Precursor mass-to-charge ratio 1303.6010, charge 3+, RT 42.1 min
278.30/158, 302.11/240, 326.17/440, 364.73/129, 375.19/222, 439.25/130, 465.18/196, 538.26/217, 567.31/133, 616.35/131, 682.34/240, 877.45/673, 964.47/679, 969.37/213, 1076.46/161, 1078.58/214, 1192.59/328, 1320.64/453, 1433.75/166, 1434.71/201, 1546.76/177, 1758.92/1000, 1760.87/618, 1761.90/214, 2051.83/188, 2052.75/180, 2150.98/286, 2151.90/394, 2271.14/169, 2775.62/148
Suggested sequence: WDYLAMDESHFQNDNANVPDLIQDISPELYNNK - 0.90
Modifications: none
Elemental formula: C172H250N44O59S
Calculated mass: 3907.7635 Da
Bonds covered: 12 of 32
Measured neutral mass: 3907.781 Da
Interpreted peaks: b2 302.11 | y5(2+) 326.17 | y3 375.19 | internal-PDLI 439.25 | b3 465.18 | y4 538.26 | internal-PDLIQ 567.31 | internal-PDLIQD 682.34 | y7 877.45 | y8 964.47 | y10 1192.59 | y11 1320.64 | y12 1433.75 | y15 1758.92 | b17 2051.83

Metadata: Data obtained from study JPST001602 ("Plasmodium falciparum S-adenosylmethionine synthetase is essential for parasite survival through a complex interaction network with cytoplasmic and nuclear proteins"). Digestion was done with trypsin. Fragmented using HCD.